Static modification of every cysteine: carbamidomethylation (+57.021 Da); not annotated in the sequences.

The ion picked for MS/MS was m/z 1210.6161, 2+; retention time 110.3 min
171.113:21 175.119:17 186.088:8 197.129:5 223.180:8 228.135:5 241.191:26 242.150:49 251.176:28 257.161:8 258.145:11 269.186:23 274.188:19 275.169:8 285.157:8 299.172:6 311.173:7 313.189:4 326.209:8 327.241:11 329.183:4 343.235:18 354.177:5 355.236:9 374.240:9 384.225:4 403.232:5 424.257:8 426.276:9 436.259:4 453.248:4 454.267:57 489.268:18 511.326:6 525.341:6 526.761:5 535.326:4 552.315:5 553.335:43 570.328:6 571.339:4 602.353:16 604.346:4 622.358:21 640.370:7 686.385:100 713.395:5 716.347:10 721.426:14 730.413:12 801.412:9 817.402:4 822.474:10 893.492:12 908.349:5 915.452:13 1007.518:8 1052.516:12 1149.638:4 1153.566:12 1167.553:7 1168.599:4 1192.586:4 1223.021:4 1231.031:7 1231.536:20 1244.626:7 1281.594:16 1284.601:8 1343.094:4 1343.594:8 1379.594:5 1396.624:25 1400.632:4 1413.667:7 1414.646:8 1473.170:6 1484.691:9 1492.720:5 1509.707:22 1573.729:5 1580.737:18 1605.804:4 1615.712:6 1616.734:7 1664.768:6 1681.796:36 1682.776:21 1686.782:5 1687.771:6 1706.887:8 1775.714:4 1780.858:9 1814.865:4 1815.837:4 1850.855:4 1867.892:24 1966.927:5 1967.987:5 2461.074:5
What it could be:
- [Acetyl]-LLGQVSVTALDNCNYQLDVQK (85%)
Modifications: acetylation on the N-terminus; Mass error: +5.1 ppm; Explained intensity: 54%; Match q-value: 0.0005; Measured neutral mass: 2419.218 Da; Residues whose order the peaks leave open: L1-L2, N14-Y15, Q20-K21
Fragment ions: int(LG) = 171.11, int(GQ) = 186.09, int(QV) = 228.14, a2+ = 241.19, int(QL) = 242.15, b2-H2O+ = 251.18, y2-H2O+ = 257.16, y2-NH3+ = 258.15, b2+ = 269.19, y2+ = 275.17, int(GQV) = 285.16, int(LGQ) = 299.17, b3+ = 326.21, y3+ = 374.24, a4+ = 426.28, b4-H2O+ = 436.26, b4+ = 454.27, y4+ = 489.27, a5+ = 525.34, b5-H2O+ = 535.33, b5+ = 553.34, y5+ = 602.35, b6-H2O+ = 622.36, b6+ = 640.37, b7-H2O+ = 721.43, y6+ = 730.41, b8-H2O+ = 822.47, y8+ = 1007.52, y9+ = 1167.55, y10+ = 1281.59, y11-NH3+ = 1379.59, y11+ = 1396.62, y12+ = 1509.71, y13+ = 1580.74, y14-NH3+ = 1664.77, y14+ = 1681.80, y15+ = 1780.86, y16-NH3+ = 1850.86, y16+ = 1867.89

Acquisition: The sample was prepared from Bombyx mori. Experimental condition: material: whole animal; time: egg, freshly laid (white); stage: egg. The peptides come from proteins digested with trypsin. Which instrument and fragmentation? Orbitrap Exploris 480 and HCD.